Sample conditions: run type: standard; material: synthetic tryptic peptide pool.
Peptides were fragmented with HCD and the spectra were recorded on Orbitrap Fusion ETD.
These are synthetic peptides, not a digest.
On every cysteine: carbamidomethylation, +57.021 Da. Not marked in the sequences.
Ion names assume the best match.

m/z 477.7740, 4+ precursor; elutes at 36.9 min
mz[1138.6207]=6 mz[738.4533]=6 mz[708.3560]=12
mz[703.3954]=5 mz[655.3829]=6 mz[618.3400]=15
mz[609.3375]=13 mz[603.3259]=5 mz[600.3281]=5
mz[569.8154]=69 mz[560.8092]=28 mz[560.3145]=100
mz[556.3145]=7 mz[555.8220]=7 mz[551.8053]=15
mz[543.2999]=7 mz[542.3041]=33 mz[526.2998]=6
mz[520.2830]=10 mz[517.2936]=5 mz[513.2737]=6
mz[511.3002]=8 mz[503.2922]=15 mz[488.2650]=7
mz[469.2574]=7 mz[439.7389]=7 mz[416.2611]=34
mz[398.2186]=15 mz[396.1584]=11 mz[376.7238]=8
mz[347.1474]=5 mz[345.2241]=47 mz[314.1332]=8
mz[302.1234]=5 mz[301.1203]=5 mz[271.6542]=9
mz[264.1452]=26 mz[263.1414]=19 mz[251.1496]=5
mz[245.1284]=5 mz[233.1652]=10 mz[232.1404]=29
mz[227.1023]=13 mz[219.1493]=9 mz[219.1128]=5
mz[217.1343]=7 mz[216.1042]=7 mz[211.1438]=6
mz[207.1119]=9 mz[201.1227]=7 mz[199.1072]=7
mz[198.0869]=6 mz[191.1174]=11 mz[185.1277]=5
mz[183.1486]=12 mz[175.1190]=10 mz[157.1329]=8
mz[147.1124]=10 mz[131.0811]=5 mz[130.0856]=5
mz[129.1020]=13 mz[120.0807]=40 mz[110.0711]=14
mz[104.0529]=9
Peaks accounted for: y_1 (175.1190), y_2 (232.1404), y_3 (345.2241), y_4 (416.2611), y_5 (503.2922), y_6 (560.3145), b_3 (398.2186), b_4 (511.3002), b_9 2+ (526.2998), b_10 (1138.6207), b_10 2+ (569.8154), b_11 2+ (618.3400), b_13 2+ (703.3954), y_6-H2O (542.3041), y_6-H2O 2+ (271.6542), y_7-H2O (655.3829), y_8-H2O 2+ (376.7238), b_9-H2O 2+ (517.2936), b_10-H2O 2+ (560.8092), b_11-H2O 2+ (609.3375), a_2 (233.1652), int. AI-CO (157.1329), int. PI-CO (183.1486), int. AI (185.1277), int. PE-CO (199.1072), int. PI (211.1438), int. PE (227.1023), int. HL (251.1496), int. PES (314.1332), imm(H) (110.0711), imm(F) (120.0807), y_6-H2O isotope (543.2999)
Candidate: IFHLKVPESSPIGSAIGR
Certainty: 99%
Alternative assignments: none in contention
Mods: none; Molecular formula: C87H142N24O24; Calculated mass: 1907.0629 Da; Precursor error: +2.1 ppm; Bond coverage: 11 of 17; Precursor neutral mass: 1907.067 Da; Specificity: one end was not made by the enzyme; Stretches of unproven order: I1-H3, K5-S9